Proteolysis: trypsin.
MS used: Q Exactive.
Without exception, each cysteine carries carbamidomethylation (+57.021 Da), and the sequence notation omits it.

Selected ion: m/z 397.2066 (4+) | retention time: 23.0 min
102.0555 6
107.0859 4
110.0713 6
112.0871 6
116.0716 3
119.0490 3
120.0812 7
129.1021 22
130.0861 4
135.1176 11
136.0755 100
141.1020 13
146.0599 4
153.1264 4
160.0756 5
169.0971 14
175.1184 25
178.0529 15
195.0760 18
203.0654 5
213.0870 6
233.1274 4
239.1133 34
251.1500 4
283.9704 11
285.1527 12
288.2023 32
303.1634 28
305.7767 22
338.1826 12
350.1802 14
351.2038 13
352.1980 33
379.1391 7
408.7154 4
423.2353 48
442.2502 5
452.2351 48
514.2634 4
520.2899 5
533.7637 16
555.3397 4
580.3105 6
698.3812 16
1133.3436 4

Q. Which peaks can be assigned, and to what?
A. 136.0755 = Y immonium | 423.2353 = b4 | 452.2351 = y7²⁺ | 239.1133 = b2 | 352.1980 = b3 | 175.1184 = y1 | 533.7637 = y8²⁺ | 169.0971 = internal-AP | 351.2038 = y5²⁺ | 141.1020 = internal-AP-CO | 112.0871 = R-NH3 immonium | 110.0713 = H immonium | 102.0555 = E immonium | 520.2899 = b5 | 442.2502 = y3-NH3 | 203.0654 = internal-SD | 555.3397 = y4-NH3 | 408.7154 = y6²⁺ | 251.1500 = internal-HL | 514.2634 = internal-DELR

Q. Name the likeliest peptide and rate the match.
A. {"THLAPYSDELRQR": 0.99}

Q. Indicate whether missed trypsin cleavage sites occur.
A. 1 left uncut: after R11.

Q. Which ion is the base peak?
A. Ion: Y immonium. m/z: 136.0755. Corresponds to the immonium ion of tyrosine.

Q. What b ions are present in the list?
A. b2, b3, b4 and b5.

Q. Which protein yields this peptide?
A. Apolipoprotein A-I (APOA1, P02647), residues 185 to 197.